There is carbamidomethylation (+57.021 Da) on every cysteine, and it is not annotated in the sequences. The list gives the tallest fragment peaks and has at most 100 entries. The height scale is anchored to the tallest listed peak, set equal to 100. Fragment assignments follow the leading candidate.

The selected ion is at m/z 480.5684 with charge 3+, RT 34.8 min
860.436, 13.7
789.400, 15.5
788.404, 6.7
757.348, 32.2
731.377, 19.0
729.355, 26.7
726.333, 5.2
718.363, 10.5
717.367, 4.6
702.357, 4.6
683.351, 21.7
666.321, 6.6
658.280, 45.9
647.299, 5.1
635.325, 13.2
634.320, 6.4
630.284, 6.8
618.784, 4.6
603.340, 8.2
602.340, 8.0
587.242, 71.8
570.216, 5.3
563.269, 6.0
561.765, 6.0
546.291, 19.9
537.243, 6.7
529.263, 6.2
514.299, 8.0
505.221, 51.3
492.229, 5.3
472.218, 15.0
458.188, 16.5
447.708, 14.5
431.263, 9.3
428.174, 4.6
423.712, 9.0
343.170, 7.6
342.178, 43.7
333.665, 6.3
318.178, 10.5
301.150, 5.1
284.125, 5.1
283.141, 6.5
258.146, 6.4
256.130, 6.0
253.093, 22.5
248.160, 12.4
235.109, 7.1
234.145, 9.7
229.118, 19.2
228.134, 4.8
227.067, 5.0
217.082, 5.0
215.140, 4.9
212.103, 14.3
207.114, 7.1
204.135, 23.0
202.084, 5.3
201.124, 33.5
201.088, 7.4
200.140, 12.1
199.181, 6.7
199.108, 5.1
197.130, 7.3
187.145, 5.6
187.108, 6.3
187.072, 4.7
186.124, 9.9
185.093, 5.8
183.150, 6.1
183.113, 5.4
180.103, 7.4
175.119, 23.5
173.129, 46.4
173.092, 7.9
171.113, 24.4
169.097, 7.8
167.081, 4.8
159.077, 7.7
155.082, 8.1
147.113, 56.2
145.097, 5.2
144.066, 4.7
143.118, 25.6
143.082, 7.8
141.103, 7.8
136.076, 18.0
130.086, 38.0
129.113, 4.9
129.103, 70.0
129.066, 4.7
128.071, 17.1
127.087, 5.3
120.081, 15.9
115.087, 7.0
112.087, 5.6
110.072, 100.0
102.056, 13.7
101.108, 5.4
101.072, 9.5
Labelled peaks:
147.113: y1+
204.135: y2+
318.178: y3+
431.263: y4+
546.291: y5+
683.351: y6+
342.178: y6++
343.170: b3+
472.218: b4+
587.242: b5+
658.280: b6+
757.348: b7+
447.708: b8++
505.221: b9++
561.765: b10++
618.784: b11++
647.299: b12++
129.103: y1-H2O+
130.086: y1-NH3+
186.124: y2-H2O+
187.108: y2-NH3+
301.150: y3-NH3+
529.263: y5-NH3+
666.321: y6-NH3+
333.665: y6-NH3++
570.216: b5-NH3+
129.113: a1+
630.284: a6+
729.355: a7+
143.118: internal-AV-CO
159.077: internal-DA-CO
171.113: internal-AV
173.092: internal-AE-CO
187.072: internal-DA
200.140: internal-LN-CO
201.088: internal-AE
201.124: internal-DL-CO
228.134: internal-LN
229.118: internal-DL
253.093: internal-HD
101.108: imm. K
102.056: imm. E
110.072: imm. H
112.087: imm. R-NH3
Candidate: RDAEDAVHDLNGK
Match probability: 0.99
PTMs: none
Formula: C58H94N20O23
Error: +2.3 ppm
Matched intensity: 64%
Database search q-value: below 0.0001
Residues whose order the peaks leave open: R1-A3

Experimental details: Organisms in this study: Caenorhabditis elegans and Homo sapiens. Enzyme: trypsin. Acquisition: HCD on Q Exactive HF.